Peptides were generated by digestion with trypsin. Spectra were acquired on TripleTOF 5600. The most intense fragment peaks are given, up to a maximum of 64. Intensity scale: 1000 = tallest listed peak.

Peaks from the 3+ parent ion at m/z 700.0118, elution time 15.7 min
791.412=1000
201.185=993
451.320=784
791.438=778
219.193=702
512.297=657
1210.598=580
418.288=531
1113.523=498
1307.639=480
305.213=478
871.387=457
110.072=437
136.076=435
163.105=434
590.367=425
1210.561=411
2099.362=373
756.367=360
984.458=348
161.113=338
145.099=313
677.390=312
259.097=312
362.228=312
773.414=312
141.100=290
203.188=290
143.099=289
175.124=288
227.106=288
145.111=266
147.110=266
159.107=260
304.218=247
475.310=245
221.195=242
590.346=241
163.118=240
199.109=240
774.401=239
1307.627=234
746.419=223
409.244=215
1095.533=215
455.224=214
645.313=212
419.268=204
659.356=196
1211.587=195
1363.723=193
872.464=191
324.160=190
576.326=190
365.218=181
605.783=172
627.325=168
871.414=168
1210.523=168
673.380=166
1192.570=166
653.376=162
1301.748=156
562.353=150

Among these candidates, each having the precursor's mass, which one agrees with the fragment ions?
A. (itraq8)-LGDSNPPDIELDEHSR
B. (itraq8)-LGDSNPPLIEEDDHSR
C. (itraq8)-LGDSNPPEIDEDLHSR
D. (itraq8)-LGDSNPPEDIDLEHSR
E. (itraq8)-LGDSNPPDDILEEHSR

(itraq8)-LGDSNPPEIDEDLHSR, labeled C.

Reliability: confident, 99%
Peaks accounted for:
- 512.297: y4
- 627.325: y5
- 756.367: y6
- 871.387: y7
- 984.458: y8
- 1113.523: y9
- 1210.561: y10
- 605.783: y10++
- 1307.627: y11
- 475.310: b2
- 590.346: b3
- 677.390: b4
- 791.412: b5
- 1192.570: y10-H2O
- 645.313: y11-H2O++
- 659.356: b4-H2O
- 773.414: b5-H2O
- 774.401: b5-NH3
- 562.353: a3
- 110.072: imm H
- 305.213: tag ion